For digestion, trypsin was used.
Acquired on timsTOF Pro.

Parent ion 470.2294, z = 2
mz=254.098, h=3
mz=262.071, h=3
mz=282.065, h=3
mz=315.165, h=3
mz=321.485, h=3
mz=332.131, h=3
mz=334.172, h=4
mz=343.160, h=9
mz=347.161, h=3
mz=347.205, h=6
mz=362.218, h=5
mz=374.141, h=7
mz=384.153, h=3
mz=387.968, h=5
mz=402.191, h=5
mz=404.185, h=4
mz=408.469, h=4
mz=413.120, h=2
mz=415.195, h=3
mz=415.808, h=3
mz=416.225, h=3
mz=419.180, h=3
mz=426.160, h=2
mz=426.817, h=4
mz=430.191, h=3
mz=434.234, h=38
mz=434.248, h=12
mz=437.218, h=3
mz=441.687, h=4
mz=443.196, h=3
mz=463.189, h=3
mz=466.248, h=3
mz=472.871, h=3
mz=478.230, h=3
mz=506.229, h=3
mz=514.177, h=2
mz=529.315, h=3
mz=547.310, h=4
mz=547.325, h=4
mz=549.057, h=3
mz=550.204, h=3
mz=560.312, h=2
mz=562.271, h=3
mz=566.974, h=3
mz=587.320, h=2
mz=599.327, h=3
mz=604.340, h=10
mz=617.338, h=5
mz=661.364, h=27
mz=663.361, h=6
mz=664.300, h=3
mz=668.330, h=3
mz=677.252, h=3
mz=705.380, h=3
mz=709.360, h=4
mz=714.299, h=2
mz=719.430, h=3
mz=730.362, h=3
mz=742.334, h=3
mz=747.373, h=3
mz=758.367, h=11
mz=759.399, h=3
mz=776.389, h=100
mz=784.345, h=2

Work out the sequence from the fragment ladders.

The precursor ion (m/z 470.2294, charge 2+) has a neutral mass of 938.444 Da.

y series | from C-terminus | start H2O + H+ (19.018):
y(n) 347.205: +328.187 = a gap of unknown composition
y(n) 434.234: +87.029 = S
y(n) 547.325: +113.091 = L/I
y(n) 604.340: +57.015 = G
y(n) 661.364: +57.024 = G
y(n) 776.389: +115.025 = perhaps D
From the last y ion up to MH+: 163.06 = Y

b series, N-terminal residue first, counted from a proton (1.007):
b(n) 506.229: +505.222 = a gap of unknown composition
b(n) 664.300: +158.071 = possibly A + S, or G + T (order not shown)
From: last b ion; to: whole peptide (MH+ - H2O); difference: 257.14 = possibly E + K, or R + T (order not shown)

Given the precursor mass, the b ion at 664.300 and the y ion at 347.205 break bonds that are 71.05 apart: A

These singly charged ions give only part of the sequence: Y<115.025>GGLSA<257.14>. Any L could be I.

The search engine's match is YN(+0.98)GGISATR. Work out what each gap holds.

115.025 Da is N(+0.98), whose residues add up to 115.027.
257.14 Da is TR, whose residues add up to 257.149.
Total: 938.446 Da calculated, 938.444 Da from the precursor.

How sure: firm
Annotation: 262.07 b2-NH3 | 315.17 internal GGIS | 343.16 internal N(+0.98)GGI | 347.21 y3 | 416.23 y4-H2O | 434.23 y4 | 478.23 a5 | 506.23 b5 | 529.32 y5-H2O | 547.33 y5 | 587.32 y6-NH3 | 604.34 y6 | 661.36 y7 | 664.30 b7 | 758.37 y8-H2O | 776.39 y8